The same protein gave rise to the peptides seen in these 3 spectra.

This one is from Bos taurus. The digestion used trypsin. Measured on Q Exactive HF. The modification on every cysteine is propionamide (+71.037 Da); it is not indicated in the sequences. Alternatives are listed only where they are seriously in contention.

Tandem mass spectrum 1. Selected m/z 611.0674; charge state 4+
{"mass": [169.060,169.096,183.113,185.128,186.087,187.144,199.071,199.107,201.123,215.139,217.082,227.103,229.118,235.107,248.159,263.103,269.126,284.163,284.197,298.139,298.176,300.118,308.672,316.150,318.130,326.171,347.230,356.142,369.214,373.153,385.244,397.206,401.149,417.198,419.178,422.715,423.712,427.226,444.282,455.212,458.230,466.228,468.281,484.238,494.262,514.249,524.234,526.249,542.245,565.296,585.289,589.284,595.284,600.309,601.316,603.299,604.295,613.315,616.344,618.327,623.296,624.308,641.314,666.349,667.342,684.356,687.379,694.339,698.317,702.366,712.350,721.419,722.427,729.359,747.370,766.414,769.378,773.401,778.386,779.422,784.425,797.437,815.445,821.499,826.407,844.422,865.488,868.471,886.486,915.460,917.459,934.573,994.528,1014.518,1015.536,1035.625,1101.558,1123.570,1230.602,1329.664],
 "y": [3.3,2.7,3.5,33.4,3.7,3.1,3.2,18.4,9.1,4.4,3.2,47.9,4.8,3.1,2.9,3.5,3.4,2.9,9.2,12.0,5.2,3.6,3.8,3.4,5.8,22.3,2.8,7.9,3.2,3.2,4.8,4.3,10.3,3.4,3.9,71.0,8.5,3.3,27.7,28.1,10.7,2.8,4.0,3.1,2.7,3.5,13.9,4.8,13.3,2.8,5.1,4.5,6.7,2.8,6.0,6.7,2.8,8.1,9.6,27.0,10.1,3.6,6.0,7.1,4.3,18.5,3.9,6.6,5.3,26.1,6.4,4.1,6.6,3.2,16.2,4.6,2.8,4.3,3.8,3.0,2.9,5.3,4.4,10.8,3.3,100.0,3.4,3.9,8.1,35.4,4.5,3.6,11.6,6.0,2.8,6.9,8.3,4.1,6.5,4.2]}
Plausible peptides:
#1 AIVTTDTLAPEVESVAPECPSLK [99%]
Assignments: 347.23 -> y3 | 444.28 -> y4 | 618.33 -> y5 | 747.37 -> y6 | 844.42 -> y7 | 422.72 -> y7^2 | 915.46 -> y8 | 458.23 -> y8^2 | 1014.52 -> y9 | 1101.56 -> y10 | 1230.60 -> y11 | 1329.66 -> y12 | 778.39 -> y14^2 | 185.13 -> b2 | 284.20 -> b3 | 385.24 -> b4 | 601.32 -> b6 | 702.37 -> b7 | 815.45 -> b8 | 886.49 -> b9 | 729.36 -> y6-H2O | 826.41 -> y7-H2O | 769.38 -> y14-H2O^2 | 468.28 -> b5-H2O | 684.36 -> b7-H2O | 797.44 -> b8-H2O | 868.47 -> b9-H2O | 169.10 -> int(AP) | 183.11 -> int(VT-H2O) | 187.14 -> int(TL-CO) | 199.07 -> int(TD-H2O) | 199.11 -> int(PE-CO) | 201.12 -> int(VT) | 215.14 -> int(TL) | 217.08 -> int(TD) | 227.10 -> int(PE) | 229.12 -> int(EV) | 298.14 -> int(APE) | 298.18 -> int(PSL) | 300.12 -> int(TTD-H2O) | 316.15 -> int(VES) | 318.13 -> int(TTD) | 326.17 -> int(PEV) | 397.21 -> int(APEV) | 401.15 -> int(PEC) | 417.20 -> int(VTTD) | 419.18 -> int(TTDT) | 455.21 -> int(PEVE) | 542.25 -> int(PEVES) | 641.31 -> int(PEVESV) | 698.32 -> int(PECPSL)

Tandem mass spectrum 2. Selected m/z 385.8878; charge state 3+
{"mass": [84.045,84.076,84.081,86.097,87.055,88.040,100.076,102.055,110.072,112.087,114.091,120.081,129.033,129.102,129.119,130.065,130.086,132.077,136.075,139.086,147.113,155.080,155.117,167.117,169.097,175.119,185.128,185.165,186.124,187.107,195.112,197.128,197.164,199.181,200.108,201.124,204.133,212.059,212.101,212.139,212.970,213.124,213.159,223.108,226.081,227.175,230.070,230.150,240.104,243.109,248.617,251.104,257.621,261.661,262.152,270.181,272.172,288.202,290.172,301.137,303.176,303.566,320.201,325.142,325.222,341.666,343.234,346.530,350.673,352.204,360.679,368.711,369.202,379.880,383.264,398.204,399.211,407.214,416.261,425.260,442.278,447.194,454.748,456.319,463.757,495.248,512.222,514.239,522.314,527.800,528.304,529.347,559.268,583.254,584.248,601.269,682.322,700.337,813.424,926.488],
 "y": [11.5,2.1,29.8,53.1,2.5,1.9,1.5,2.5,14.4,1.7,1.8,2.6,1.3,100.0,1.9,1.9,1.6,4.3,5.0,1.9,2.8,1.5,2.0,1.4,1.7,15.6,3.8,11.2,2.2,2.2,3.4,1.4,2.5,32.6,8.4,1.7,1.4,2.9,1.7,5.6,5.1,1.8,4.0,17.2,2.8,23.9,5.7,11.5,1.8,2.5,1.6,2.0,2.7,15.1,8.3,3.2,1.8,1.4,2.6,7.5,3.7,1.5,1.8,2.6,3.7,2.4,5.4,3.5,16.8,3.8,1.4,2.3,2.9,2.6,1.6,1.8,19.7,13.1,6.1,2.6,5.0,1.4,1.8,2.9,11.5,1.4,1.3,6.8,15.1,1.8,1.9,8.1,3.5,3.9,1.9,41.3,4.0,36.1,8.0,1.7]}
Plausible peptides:
#1 TKLLVSDHSR [99%]
Assignments: 175.12 -> y1 | 262.15 -> y2 | 399.21 -> y3 | 200.11 -> y3^2 | 514.24 -> y4 | 257.62 -> y4^2 | 601.27 -> y5 | 301.14 -> y5^2 | 700.34 -> y6 | 350.67 -> y6^2 | 813.42 -> y7 | 407.21 -> y7^2 | 463.76 -> y8^2 | 527.80 -> y9^2 | 352.20 -> y9^3 | 230.15 -> b2 | 343.23 -> b3 | 456.32 -> b4 | 248.62 -> y4-H2O^2 | 583.25 -> y5-H2O | 584.25 -> y5-NH3 | 682.32 -> y6-H2O | 341.67 -> y6-H2O^2 | 398.20 -> y7-H2O^2 | 454.75 -> y8-H2O^2 | 212.14 -> b2-H2O | 213.12 -> b2-NH3 | 325.22 -> b3-H2O | 379.88 -> precursor-H2O^3 | 169.10 -> int(VS-H2O) | 185.17 -> int(LV-CO) | 187.11 -> int(VS) | 199.18 -> int(LL-CO) | 213.16 -> int(LV) | 227.18 -> int(LL) | 84.08 -> imm K-NH3 | 86.10 -> imm L/I | 88.04 -> imm D | 110.07 -> imm H | 112.09 -> imm R-NH3 | 528.30 -> y9^2 iso1

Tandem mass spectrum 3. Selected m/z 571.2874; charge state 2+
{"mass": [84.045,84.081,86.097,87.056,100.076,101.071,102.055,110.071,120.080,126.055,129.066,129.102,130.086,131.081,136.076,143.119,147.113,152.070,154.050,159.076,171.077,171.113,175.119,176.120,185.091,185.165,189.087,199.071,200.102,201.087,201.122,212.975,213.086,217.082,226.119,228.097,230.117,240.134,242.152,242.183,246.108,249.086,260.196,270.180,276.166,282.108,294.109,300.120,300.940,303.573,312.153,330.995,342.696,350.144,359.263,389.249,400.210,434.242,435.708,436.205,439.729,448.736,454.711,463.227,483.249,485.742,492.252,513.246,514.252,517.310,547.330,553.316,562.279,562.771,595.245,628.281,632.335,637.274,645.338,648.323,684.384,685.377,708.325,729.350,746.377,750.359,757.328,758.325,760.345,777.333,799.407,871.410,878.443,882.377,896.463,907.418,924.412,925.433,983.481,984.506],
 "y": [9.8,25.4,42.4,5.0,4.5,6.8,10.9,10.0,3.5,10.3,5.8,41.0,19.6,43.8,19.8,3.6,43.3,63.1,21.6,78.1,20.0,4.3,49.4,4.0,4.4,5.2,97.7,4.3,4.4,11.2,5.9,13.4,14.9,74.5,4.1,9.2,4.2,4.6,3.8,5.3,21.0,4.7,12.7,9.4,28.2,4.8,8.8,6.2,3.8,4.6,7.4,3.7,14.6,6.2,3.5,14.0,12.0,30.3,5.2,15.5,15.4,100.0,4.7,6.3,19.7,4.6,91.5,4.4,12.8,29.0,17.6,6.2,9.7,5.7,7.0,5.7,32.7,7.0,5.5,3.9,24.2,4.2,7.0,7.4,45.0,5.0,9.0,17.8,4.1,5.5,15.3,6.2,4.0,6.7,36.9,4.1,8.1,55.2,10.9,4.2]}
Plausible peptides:
#1 SASPDHICIK [99%]
Assignments: 147.11 -> y1 | 260.20 -> y2 | 434.24 -> y3 | 547.33 -> y4 | 684.38 -> y5 | 342.70 -> y5^2 | 799.41 -> y6 | 400.21 -> y6^2 | 896.46 -> y7 | 448.74 -> y7^2 | 492.25 -> y8^2 | 159.08 -> b2 | 246.11 -> b3 | 595.25 -> b6 | 708.33 -> b7 | 882.38 -> b8 | 129.10 -> y1-H2O | 130.09 -> y1-NH3 | 242.18 -> y2-H2O | 878.44 -> y7-H2O | 439.73 -> y7-H2O^2 | 483.25 -> y8-H2O^2 | 228.10 -> b3-H2O | 131.08 -> a2 | 562.28 -> precursor-H2O^2 | 562.77 -> precursor-NH3^2 | 185.09 -> int(SP) | 213.09 -> int(PD) | 282.11 -> int(SPD-H2O) | 300.12 -> int(SPD) | 350.14 -> int(PDH) | 463.23 -> int(PDHI) | 637.27 -> int(PDHIC) | 750.36 -> int(PDHICI) | 84.08 -> imm K-NH3 | 86.10 -> imm L/I | 110.07 -> imm H

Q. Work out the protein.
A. Acyl-coenzyme A synthetase ACSM1, mitochondrial (ACSM1, Q9BEA2).

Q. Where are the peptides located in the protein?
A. AIVTTDTLAPEVESVAPECPSLK (161-183), TKLLVSDHSR (184-193), SASPDHICIK (205-214).

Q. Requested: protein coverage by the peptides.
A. Sequence coverage: 43/577 residues, 7%.